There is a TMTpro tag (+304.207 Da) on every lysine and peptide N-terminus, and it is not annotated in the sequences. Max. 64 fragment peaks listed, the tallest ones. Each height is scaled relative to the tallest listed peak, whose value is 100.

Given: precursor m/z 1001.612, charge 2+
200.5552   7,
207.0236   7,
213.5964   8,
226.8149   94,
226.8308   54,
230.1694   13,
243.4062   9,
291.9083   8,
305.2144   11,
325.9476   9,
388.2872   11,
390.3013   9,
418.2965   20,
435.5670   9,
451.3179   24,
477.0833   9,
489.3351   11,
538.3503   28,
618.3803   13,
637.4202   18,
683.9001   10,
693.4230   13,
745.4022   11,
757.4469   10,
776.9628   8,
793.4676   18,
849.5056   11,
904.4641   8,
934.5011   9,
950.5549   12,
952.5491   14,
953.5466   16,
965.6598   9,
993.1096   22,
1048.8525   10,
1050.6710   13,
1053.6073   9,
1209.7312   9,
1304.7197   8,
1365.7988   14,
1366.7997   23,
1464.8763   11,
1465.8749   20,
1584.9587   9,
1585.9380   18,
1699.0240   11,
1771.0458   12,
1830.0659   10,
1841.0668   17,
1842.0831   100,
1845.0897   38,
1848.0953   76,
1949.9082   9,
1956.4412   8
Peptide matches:
- LAEKWEVSK, very high, 99%
Modified residues: only the fixed ones | Molecular formula: C74[13C]21H155N15[15N]6O24 | Calculated mass: 2001.2080 Da | Share of listed intensity explained: 27% | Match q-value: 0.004 | Protein: ABC-type Dipeptide transport protein, periplasmic (dppA, Q6MQU9) | Location: 80-88 | Order not fixed by the main ion series: W5-E6
Marked peaks:
451.3179 → y1
538.3503 → y2
637.4202 → y3
952.5491 → y5
757.4469 → y7(2+)
418.2965 → b1
489.3351 → b2
618.3803 → b3
1050.6710 → b4
1365.7988 → b6
1464.8763 → b7
390.3013 → a1
993.1096 → precursor-17(2+)
305.2144 → intact tag
953.5466 → y5 M+1
1366.7997 → b6 M+1

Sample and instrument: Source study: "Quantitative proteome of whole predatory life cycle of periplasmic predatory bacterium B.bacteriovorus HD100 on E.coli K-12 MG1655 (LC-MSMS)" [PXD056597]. The biological source of the sample is Bdellovibrio bacteriovorus HD100. Recorded for this sample: strain: HD100 and K-12 MG1655; material: cell pellet; genotype: wild type; medium: Ca/HEPES buffer. Enzymatic digestion was performed using trypsin. MS/MS acquired on Orbitrap Fusion Lumos.